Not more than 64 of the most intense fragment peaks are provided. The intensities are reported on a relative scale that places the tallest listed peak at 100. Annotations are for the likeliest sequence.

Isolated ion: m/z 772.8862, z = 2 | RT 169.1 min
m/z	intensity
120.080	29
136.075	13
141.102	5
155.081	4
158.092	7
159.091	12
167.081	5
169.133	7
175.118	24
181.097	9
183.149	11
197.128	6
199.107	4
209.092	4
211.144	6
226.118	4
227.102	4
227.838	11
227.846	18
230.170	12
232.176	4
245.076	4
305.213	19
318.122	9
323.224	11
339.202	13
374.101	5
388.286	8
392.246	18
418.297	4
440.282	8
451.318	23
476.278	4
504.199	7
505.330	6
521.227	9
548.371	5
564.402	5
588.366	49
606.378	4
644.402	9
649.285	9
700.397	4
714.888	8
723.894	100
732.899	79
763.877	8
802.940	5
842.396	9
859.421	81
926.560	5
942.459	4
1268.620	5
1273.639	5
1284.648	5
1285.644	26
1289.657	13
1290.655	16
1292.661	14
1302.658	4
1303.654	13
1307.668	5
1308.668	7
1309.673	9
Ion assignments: 158.092 y1-NH3 | 159.091 immonium W | 175.118 y1 | 183.149 int. PL-CO | 211.144 int. PL | 305.213 intact tag | 318.122 y2-NH3 | 339.202 int. PLQ | 392.246 b1 | 504.199 y3-NH3 | 505.330 b2 | 521.227 y3 | 588.366 b3-H3PO4 | 649.285 y4 | 723.894 precursor-H3PO4 2+ | 763.877 precursor-H2O 2+ | 842.396 y6-NH3 | 859.421 y6 | 926.560 b6-H3PO4 | 942.459 y7-H3PO4
Sequence: (+304.21)-SLT(+79.97)PLQWC(+57.02)R
ID confidence: 99%
Mods: a TMTpro tag on the N-terminus, phosphorylation on T3 and carbamidomethylation on C8
Formula: C59[13C]7H107N16[15N]2O20PS
Calculated mass: 1543.7543 Da
Explained intensity: 48%
Backbone bonds with an ion: 6 of 8
From protein: SLAIN motif-containing protein 1 (SLAIN1, Q8ND83)
Location: 202-210
Organism: Homo sapiens
Neutral mass: 1543.758 Da
Order taken from the database: P4-L5, W7-C8

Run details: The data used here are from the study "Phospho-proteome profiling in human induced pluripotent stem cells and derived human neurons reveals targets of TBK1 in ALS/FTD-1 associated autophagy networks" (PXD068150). Sample organism: Homo sapiens. Sample details: method: TMTpro 18-plex, Orbitrap HCD MS2. Digestion enzyme: trypsin. Ions fragmented via HCD.